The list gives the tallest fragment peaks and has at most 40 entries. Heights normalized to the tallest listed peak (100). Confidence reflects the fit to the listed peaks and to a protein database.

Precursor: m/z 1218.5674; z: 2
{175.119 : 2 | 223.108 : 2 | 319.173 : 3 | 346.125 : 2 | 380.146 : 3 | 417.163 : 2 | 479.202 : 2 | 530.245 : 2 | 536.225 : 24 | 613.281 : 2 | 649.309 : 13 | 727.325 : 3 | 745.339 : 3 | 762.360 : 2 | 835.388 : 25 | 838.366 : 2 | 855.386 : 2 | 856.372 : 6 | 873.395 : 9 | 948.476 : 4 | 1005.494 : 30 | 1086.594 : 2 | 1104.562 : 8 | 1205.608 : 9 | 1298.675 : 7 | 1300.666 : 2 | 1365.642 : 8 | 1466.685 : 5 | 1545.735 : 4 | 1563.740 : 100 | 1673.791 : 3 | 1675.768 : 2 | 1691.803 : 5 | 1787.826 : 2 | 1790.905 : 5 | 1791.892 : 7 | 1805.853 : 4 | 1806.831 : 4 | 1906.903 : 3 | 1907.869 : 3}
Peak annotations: 175.119 -> y1, 319.173 -> y3, 479.202 -> y4, 536.225 -> y5, 649.309 -> y6, 835.388 -> y7, 948.476 -> y8, 1005.494 -> y9, 1104.562 -> y10, 1205.608 -> y11, 1365.642 -> y12, 1466.685 -> y13, 1563.740 -> y14, 1691.803 -> y15, 1805.853 -> y16, 1906.903 -> y17, 530.245 -> b5, 745.339 -> b7, 873.395 -> b8, 1787.826 -> b16, 1545.735 -> y14-H2O, 1673.791 -> y15-H2O, 613.281 -> b6-H2O, 727.325 -> b7-H2O, 855.386 -> b8-H2O, 856.372 -> b8-NH3, 346.125 -> internal SEE, 417.163 -> internal ASEE
Possible identities: {"IASEETNQPTC[Carbamidomethyl]TVGLWIGC[Carbamidomethyl]GSR": 0.99}
Modified residues: carbamidomethylation on C11 and carbamidomethylation on C19
Elemental formula: C101H162N30O36S2
Calculated mass: 2435.1209 Da
Taxon: Danio rerio

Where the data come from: Species of origin: Danio rerio. Proteolytic enzyme: trypsin. MS used: Q Exactive HF. Fragments with a clear isotope pattern were recalculated as singly charged ions.